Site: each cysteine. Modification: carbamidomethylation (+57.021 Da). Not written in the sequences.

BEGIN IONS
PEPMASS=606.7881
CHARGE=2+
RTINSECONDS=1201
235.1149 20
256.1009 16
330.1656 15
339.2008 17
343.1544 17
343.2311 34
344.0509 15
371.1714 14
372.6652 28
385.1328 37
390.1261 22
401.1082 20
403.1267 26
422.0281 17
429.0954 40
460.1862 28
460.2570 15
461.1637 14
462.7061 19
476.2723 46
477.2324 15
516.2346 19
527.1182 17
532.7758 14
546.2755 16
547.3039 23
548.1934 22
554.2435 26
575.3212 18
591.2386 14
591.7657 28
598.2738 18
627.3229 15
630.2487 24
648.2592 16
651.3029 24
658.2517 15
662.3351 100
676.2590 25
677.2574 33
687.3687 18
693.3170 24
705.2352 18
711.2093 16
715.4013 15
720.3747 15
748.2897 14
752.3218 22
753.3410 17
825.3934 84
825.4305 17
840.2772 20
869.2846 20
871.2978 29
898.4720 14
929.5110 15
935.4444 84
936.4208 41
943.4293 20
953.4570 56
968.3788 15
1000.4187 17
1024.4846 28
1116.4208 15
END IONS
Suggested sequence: STAQYDASELK - 50% or STAQYDASEIK - 50%
Mass alone cannot separate the I and L versions.
Observed mass: 1211.562 Da
Fragment annotation (best match): internal-SEL at 330.1656 | y(4)+ at 476.2723 | y(8)++ at 477.2324 | y(5)+ at 547.3039 | precursor-NH3++ at 598.2738 | b(6)-H2O+ at 648.2592 | y(6)+ at 662.3351 | y(7)+ at 825.3934 | y(8)-H2O+ at 935.4444 | y(8)-NH3+ at 936.4208 | y(8)+ at 953.4570 | y(9)+ at 1024.4846

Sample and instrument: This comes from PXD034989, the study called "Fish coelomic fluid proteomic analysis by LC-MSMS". The enzyme used for digestion was trypsin. The experiment used timsTOF Pro as its mass spectrometer.